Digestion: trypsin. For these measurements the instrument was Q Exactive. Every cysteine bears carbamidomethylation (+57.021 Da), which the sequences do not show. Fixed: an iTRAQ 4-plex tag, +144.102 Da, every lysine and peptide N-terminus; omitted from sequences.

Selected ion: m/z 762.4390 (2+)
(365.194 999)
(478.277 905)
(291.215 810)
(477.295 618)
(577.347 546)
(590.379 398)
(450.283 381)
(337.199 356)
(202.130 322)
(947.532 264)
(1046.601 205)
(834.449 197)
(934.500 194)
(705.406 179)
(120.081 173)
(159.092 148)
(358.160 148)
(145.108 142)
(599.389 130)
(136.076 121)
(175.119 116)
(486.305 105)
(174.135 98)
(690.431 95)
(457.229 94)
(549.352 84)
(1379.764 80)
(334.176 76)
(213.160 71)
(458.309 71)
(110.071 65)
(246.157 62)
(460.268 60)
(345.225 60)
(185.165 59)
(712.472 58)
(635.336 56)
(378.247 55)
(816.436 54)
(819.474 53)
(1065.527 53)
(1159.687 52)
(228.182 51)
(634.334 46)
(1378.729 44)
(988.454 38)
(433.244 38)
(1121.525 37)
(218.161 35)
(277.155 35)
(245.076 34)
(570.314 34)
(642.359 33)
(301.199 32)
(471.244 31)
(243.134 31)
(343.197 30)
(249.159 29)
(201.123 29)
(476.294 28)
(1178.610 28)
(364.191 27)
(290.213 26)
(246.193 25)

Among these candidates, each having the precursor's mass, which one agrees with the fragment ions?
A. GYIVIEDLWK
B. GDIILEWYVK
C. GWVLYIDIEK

The answer is GYIVIEDLWK, option A. b and y ions matched in the spectrum: 15 for A, 2 for B and 2 for C.

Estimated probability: 0.99
Peak identities: 365.19: b2, 478.28: b3, 291.22: y1, 477.30: y2, 577.35: b4, 590.38: y3, 450.28: a3, 337.20: a2, 202.13: b1, 947.53: y6, 1046.60: y7, 834.45: y5, 934.50: b7, 705.41: y4, 159.09: immonium W, 358.16: IED internal, 145.11: tag ion, 136.08: immonium Y, 174.14: a1, 690.43: b5, 457.23: VIED internal, 549.35: a4, 213.16: IV internal, 460.27: b3-H2O, 185.17: IV-CO internal, 816.44: y5-H2O, 819.47: b6, 1159.69: y8, 277.16: YI internal, 245.08: ED internal, 471.24: IEDL internal, 243.13: IE internal, 249.16: YI-CO internal